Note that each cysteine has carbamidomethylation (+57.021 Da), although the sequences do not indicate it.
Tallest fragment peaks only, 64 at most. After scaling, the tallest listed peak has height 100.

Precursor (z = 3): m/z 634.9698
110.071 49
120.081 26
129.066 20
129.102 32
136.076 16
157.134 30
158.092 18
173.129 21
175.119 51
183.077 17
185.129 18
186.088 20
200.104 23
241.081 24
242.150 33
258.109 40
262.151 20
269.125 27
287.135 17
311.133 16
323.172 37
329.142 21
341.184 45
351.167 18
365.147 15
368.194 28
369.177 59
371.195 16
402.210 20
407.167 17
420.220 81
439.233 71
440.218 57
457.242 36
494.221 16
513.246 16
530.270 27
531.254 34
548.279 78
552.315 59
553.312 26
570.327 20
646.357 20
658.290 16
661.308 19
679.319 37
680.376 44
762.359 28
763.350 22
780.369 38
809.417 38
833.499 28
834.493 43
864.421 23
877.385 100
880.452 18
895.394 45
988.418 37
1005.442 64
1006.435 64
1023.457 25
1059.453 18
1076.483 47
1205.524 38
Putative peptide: no reliable match
Precursor neutral mass: 1901.888 Da

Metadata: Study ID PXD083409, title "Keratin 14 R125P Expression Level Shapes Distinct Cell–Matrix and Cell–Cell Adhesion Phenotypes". The material is from Homo sapiens. The sample: material: integrin adhesion complexes from keratinocytes; time: 72 h culture; extract: DTBP-crosslinked integrin adhesion complex isolation, in-gel trypsin digestion. Protein cleavage by trypsin. Tandem mass spectra were obtained on Q Exactive HF.